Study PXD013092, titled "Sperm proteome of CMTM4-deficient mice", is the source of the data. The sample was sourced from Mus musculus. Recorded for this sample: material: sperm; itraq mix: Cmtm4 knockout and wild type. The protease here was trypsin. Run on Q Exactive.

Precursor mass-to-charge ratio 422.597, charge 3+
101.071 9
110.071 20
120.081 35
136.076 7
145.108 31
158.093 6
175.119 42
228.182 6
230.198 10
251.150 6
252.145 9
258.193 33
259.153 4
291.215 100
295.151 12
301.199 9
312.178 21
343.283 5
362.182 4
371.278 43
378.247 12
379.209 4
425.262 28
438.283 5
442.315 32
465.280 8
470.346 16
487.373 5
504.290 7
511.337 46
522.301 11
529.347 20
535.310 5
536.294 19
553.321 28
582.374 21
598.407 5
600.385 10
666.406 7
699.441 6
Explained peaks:
| m/z | ion |
|---|---|
| 175.12 | y(1) |
| 312.18 | y(2) |
| 425.26 | y(3) |
| 553.32 | y(4) |
| 666.41 | y(5) |
| 258.19 | b(1) |
| 371.28 | b(2) |
| 442.32 | b(3) |
| 529.35 | b(4) |
| 600.39 | b(5) |
| 158.09 | y(1)-NH3 |
| 295.15 | y(2)-NH3 |
| 535.31 | y(4)-H2O |
| 536.29 | y(4)-NH3 |
| 511.34 | b(4)-H2O |
| 582.37 | b(5)-H2O |
| 230.20 | a(1) |
| 343.28 | a(2) |
| 251.15 | internal IH |
| 379.21 | internal QIH |
| 101.07 | Imm-Q |
| 110.07 | Imm-H |
| 145.11 | tag ion |
Possible identities: {"[iTRAQ4plex]-LLASALQIHR": "high"}
Chemical formula: C54[13C]3H100N17[15N]O14 | Explained intensity: 65% | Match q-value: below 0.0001 | Protein: Ectonucleoside triphosphate diphosphohydrolase 2 (Entpd2, O55026) | Position in protein: 252-261 | Precursor neutral mass: 1264.769 Da | Stretches of unproven order: none